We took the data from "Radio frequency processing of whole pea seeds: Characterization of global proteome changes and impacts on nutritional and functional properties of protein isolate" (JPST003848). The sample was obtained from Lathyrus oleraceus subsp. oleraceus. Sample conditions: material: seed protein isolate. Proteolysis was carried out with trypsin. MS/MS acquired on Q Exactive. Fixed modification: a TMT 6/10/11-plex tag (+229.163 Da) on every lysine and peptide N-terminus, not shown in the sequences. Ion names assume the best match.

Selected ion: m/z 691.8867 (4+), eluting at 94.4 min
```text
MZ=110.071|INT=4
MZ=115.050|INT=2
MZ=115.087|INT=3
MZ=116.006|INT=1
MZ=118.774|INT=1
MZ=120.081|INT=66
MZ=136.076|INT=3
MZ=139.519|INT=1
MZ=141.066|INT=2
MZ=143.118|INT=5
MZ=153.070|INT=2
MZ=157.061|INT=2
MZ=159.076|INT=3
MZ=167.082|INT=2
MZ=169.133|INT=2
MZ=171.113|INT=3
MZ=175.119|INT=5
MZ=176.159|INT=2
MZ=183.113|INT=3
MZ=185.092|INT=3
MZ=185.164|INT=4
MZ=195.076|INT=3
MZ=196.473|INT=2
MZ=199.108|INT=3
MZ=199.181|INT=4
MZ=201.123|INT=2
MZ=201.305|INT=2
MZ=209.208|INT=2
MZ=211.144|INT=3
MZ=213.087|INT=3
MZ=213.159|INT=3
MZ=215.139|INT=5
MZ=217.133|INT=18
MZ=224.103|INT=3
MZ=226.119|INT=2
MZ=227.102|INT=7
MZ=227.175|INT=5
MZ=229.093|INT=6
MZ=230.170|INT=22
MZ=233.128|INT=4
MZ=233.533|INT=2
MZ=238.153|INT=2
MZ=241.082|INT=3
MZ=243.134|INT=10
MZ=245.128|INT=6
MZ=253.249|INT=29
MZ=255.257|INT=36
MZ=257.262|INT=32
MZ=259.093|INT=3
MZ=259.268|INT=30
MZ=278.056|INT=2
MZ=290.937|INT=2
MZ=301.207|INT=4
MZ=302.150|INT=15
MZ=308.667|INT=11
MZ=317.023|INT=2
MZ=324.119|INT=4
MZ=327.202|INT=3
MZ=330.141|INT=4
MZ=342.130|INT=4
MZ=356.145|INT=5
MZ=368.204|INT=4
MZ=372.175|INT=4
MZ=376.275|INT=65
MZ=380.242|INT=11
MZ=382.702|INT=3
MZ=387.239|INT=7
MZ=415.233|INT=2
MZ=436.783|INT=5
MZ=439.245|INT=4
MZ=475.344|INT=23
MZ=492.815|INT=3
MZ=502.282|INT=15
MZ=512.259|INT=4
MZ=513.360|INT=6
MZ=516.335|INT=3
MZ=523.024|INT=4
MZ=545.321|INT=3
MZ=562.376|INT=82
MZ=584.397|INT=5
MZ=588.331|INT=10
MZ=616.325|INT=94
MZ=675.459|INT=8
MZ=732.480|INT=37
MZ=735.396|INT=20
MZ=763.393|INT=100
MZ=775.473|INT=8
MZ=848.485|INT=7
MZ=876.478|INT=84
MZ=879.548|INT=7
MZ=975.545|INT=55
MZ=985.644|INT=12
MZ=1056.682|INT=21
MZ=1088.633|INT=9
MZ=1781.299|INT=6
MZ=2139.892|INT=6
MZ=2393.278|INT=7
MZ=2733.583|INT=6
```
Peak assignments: y1 (376.275), y2 (475.344), y3 (562.376), y4 (675.459), y5 (732.480), y6 (879.548), b1 (301.207), b3 (502.282), b4 (616.325), b5 (763.393), b6 (876.478), b7 (975.545), b8 (1088.633), a4 (588.331), a5 (735.396), a6 (848.485), int(GG) (115.050), int(TG-H2O) (141.066), int(GI-CO) (143.118), int(TG) (159.076), int(GI) (171.113), int(IS-H2O) (183.113), int(LV-CO) (185.164), int(IL-CO) (199.181), int(IS) (201.123), int(LV) (213.159), int(LE-CO) (215.139), int(PF-CO) (217.133), int(IL) (227.175), int(NN) (229.093), int(EE-H2O) (241.082), int(LE) (243.134), int(PF) (245.128), int(EE) (259.093), int(PFG) (302.150), int(TGGN) (330.141), int(LEE) (372.175), int(PFGI) (415.233), imm F (120.081), tag ion (230.170)
Peptide call: ASNNFLVILEETGGNPFGISVK
Posterior probability: 99%
Formula: C120[13C]8H204N28[15N]2O37
Calculated mass: 2763.5213 Da
Matched intensity: 70%
Cleavages seen: 13 of 21
From protein: Beta-galactosidase (KIW84_071897, A0A9D4VLY0)
Organism: Pisum sativum